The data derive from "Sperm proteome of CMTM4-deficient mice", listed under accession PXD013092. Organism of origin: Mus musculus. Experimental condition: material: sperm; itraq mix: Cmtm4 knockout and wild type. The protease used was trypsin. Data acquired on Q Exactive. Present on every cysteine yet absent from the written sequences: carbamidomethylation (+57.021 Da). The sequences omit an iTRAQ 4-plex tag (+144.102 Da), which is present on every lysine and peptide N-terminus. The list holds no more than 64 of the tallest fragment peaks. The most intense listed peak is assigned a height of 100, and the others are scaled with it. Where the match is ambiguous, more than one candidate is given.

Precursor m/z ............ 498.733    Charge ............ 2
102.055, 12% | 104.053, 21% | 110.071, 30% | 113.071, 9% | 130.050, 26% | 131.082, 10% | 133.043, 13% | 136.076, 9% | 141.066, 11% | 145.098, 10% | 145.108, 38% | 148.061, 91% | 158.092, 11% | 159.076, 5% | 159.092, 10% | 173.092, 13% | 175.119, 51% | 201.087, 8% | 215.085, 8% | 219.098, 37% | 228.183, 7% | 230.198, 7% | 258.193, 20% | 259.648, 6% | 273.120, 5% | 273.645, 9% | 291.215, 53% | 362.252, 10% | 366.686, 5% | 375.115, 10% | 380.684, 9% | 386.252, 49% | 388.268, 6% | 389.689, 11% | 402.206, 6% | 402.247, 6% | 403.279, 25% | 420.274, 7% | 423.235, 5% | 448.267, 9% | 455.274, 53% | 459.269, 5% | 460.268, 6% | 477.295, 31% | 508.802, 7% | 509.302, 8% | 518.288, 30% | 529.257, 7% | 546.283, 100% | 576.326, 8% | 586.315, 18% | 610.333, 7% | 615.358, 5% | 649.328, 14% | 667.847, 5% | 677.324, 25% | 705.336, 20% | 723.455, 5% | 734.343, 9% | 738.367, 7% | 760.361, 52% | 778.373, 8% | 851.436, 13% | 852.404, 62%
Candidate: LQCMTAE, confident
Calculated monoisotopic mass: 995.4538 Da; Cleavages seen: 6 of 6; Source protein: Beta-1,4 N-acetylgalactosaminyltransferase 1 (B4galnt1, Q09200); Position in protein: 527-533; Species: Mus musculus; Neutral mass: 995.451 Da; Residues the ladder does not order: none
Fragment annotation:
102.055, 12% Imm-E | 104.053, 21% Imm-M | 110.071, 30% ? | 113.071, 9% ? | 130.050, 26% y1-H2O | 131.082, 10% ? | 133.043, 13% Imm-C(cam) | 136.076, 9% ? | 141.066, 11% ? | 145.098, 10% int(TA-CO) | 145.108, 38% whole tag | 148.061, 91% y1 | 158.092, 11% ? | 159.076, 5% ? | 159.092, 10% ? | 173.092, 13% int(TA) | 175.119, 51% ? | 201.087, 8% y2-H2O | 215.085, 8% ? | 219.098, 37% y2 | 228.183, 7% ? | 230.198, 7% a1 | 258.193, 20% b1 | 259.648, 6% ? | 273.120, 5% ? | 273.645, 9% ? | 291.215, 53% ? | 362.252, 10% ? | 366.686, 5% ? | 375.115, 10% ? | 380.684, 9% ? | 386.252, 49% b2 | 388.268, 6% ? | 389.689, 11% ? | 402.206, 6% ? | 402.247, 6% ? | 403.279, 25% ? | 420.274, 7% ? | 423.235, 5% ? | 448.267, 9% ? | 455.274, 53% ? | 459.269, 5% ? | 460.268, 6% ? | 477.295, 31% ? | 508.802, 7% ? | 509.302, 8% ? | 518.288, 30% a3 | 529.257, 7% b3-NH3 | 546.283, 100% b3 | 576.326, 8% ? | 586.315, 18% ? | 610.333, 7% ? | 615.358, 5% ? | 649.328, 14% a4 | 667.847, 5% ? | 677.324, 25% b4 | 705.336, 20% ? | 723.455, 5% ? | 734.343, 9% ? | 738.367, 7% ? | 760.361, 52% b5-H2O | 778.373, 8% b5 | 851.436, 13% ? | 852.404, 62% ?